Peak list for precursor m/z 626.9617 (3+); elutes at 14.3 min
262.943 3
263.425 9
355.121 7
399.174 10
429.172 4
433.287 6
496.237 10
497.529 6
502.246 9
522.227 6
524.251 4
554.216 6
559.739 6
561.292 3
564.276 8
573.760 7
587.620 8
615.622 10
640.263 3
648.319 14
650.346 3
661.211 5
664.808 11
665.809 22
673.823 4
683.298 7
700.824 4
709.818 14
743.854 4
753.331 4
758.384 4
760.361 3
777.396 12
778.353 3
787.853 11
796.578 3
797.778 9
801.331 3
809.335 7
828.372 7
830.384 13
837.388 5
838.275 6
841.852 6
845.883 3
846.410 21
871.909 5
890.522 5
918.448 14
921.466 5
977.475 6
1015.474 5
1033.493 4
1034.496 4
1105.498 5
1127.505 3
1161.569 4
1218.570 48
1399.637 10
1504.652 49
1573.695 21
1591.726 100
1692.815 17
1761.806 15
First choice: TSVSSAQGQDAAQSEEKR
Est. probability: 85%
Mods: none
Formula: C73H123N25O33
Calculated mass: 1877.8715 Da
Precursor mass error: -4.4 ppm
Bonds covered: 8 of 17
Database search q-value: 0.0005
Protein match: Cornulin (CRNN, Q9UBG3)
Position in protein: 462-479
Protein's organism: Homo sapiens
Neutral mass: 1877.863 Da
Peptide ends: one end was not made by the enzyme
Order taken from the database: T1-V3, S4-A6, A11-Q13, E15-R18
Fragment matches:
262.943 3 none
263.425 9 none
355.121 7 none
399.174 10 none
429.172 4 QGQD internal
433.287 6 none
496.237 10 none
497.529 6 none
502.246 9 none
522.227 6 none
524.251 4 none
554.216 6 none
559.739 6 none
561.292 3 y4
564.276 8 none
573.760 7 none
587.620 8 none
615.622 10 none
640.263 3 none
648.319 14 y5
650.346 3 none
661.211 5 none
664.808 11 y12-H2O^2
665.809 22 none
673.823 4 y12^2
683.298 7 none
700.824 4 y13-NH3^2
709.818 14 none
743.854 4 y14-H2O^2
753.331 4 none
758.384 4 y6-H2O
760.361 3 none
777.396 12 none
778.353 3 none
787.853 11 y15-NH3^2
796.578 3 none
797.778 9 none
801.331 3 none
809.335 7 none
828.372 7 b9-H2O
830.384 13 y7-NH3
837.388 5 y16-NH3^2
838.275 6 none
841.852 6 none
845.883 3 none
846.410 21 b9
871.909 5 none
890.522 5 none
918.448 14 y8
921.466 5 none
977.475 6 none
1015.474 5 y9-H2O
1033.493 4 y9
1034.496 4 y9+i
1105.498 5 none
1127.505 3 none
1161.569 4 y10
1218.570 48 y11
1399.637 10 y13-H2O
1504.652 49 none
1573.695 21 y15-H2O
1591.726 100 y15
1692.815 17 none
1761.806 15 none

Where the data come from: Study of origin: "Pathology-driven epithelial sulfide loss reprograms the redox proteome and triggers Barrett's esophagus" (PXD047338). The sample originates from Homo sapiens. Experimental condition: material: esophageal biopsy. Proteins were subjected to digestion with trypsin. Measured on timsTOF Pro 2.